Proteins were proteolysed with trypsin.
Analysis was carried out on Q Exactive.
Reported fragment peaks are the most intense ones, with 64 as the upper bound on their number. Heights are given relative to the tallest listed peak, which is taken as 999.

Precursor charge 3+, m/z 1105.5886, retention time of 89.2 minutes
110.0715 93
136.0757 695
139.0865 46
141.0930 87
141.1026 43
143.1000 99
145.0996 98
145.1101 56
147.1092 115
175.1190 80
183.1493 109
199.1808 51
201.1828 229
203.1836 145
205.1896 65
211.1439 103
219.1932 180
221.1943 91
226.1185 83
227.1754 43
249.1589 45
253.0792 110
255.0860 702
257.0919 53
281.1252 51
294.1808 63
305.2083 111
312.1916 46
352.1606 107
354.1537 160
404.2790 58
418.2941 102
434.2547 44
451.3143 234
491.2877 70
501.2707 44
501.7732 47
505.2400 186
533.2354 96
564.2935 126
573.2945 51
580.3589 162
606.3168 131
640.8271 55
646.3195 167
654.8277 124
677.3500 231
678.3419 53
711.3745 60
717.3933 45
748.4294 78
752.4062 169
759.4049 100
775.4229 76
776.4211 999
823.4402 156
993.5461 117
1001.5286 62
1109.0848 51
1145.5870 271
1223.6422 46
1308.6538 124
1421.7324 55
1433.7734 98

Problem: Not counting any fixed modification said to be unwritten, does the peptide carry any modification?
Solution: Affirmative: an iTRAQ 8-plex tag on the N-terminus and an iTRAQ 8-plex tag on K26.

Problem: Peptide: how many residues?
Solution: 26 amino acid residues.

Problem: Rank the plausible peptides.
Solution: (itraq8)-WDAVPGASGYLILYAPLTEGLAGDEK(itraq8)
ID confidence: 0.99

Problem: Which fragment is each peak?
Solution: y1 451.3143, y2 580.3589, y4 752.4062, y5 823.4402, y7 993.5461, y9 1223.6422, y11 1433.7734, y11 2+ 717.3933, b1 491.2877, b2 606.3168, b3 677.3500, b4 776.4211, b7 1001.5286, b9 1145.5870, b10 1308.6538, b11 1421.7324, a4 748.4294, internal PL-CO 183.1493, internal LI-CO 199.1808, internal PL 211.1439, internal PGA 226.1185, internal LI 227.1754, internal PLT-H2O 294.1808, internal PLT 312.1916, internal PGASGY 533.2354, immonium Y 136.0757